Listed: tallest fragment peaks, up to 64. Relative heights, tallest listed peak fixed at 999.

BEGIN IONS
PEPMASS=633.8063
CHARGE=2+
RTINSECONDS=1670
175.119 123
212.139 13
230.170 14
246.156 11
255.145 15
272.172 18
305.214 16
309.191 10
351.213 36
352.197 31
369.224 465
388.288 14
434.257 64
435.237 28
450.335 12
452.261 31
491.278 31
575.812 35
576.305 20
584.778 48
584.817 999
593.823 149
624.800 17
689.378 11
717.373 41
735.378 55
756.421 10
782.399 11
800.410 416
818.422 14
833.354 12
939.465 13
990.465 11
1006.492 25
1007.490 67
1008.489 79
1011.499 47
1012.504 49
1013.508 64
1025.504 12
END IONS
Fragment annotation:
| m/z | ion |
|---|---|
| 175.119 | y1 +R |
| 272.172 | y2 +P |
| 369.224 | y3 +P |
| 833.354 | y7 |
| 434.257 | b1 +[+304.2071]-E |
| 491.278 | b2 +G |
| 717.373 | b4 +PE |
| 255.145 | y2-NH3 |
| 351.213 | y3-H2O |
| 352.197 | y3-NH3 |
| 452.261 | y4-H3PO4 |
| 735.378 | y7-H3PO4 |
| 800.410 | b5-H3PO4 |
| 689.378 | a4 |
| 584.817 | precursor-H3PO4^2+ |
| 624.800 | precursor-H2O^2+ |
| 305.214 | intact tag |
Candidates:
- [+304.2071]-EGPET[+79.9663]PPR - near certain
Mods: a TMTpro tag on the N-terminus and phosphorylation on T5; Monoisotopic mass: 1265.5978 Da; Precursor error: +0.2 ppm; Backbone bonds with an ion: 6 of 7; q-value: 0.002; Protein: GAS2-like protein 1 (GAS2L1, Q99501); Order taken from the database: P3-E4

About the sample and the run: The biological source of the sample is Homo sapiens. The study builds a human iPSC-derived sensory neuron model of paclitaxel-induced axon degeneration and screens kinase inhibitors for neuroprotection, identifying STE20 kinases (MAP4K4, MINK1, TNIK) as targets. This dataset holds the 24 high-pH reversed-phase fractions of one TMTpro 18plex phosphoproteome multiplex, in which the compared conditions are mixed within each run. Sample conditions: run type: fraction series; extract: Fe-NTA phosphopeptide enrichment; fraction: 17. Digested with trypsin. Instrument: Orbitrap Ascend (fragmentation by HCD).